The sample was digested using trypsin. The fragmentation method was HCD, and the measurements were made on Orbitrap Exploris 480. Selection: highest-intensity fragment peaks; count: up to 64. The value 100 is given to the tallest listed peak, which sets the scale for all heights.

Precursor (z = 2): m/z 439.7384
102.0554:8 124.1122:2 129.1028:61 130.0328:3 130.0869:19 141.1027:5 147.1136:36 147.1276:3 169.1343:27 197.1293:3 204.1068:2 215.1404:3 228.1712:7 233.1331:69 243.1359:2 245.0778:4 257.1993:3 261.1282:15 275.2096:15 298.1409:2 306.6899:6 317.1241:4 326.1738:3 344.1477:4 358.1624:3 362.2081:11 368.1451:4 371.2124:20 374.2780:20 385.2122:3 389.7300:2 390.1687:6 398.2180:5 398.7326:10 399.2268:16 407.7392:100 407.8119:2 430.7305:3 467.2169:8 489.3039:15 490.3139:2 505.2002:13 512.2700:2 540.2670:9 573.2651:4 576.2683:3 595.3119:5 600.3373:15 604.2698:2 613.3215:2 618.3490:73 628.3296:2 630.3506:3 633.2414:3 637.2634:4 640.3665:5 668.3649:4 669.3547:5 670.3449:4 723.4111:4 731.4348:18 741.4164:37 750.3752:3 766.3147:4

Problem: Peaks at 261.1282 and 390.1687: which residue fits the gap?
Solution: The match is glutamate (E): gap 129.0405, residue mass 129.0426.

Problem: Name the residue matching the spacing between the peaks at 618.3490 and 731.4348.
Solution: gap=113.0858; residue=leucine or isoleucine (L/I); residue mass=113.0841

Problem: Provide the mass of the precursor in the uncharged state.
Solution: 877.462 Da, the result of (m/z minus 1.00728) times 2.

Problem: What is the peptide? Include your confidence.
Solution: M(+15.99)IEDVKK (99%)

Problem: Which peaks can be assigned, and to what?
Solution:
102.06 immonium E
129.10 y1-18
130.09 y1-17
147.11 y1
197.13 b2-64
215.14 internal-IE-28
228.17 internal-VK
233.13 a2
243.14 internal-IE
245.08 internal-ED
257.20 y2-18
261.13 b2
275.21 y2
326.17 b3-64
344.15 internal-EDV
358.16 internal-IED
374.28 y3
390.17 b3
407.74 precursor-64(2+)
430.73 precursor-18(2+)
489.30 y4
505.20 b4
540.27 b5-64
600.34 y5-18
604.27 b5
618.35 y5
668.36 b6-64
731.43 y6

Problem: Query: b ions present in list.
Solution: b2, b3, b4 and b5.

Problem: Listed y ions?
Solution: y1, y2, y3, y4, y5 and y6.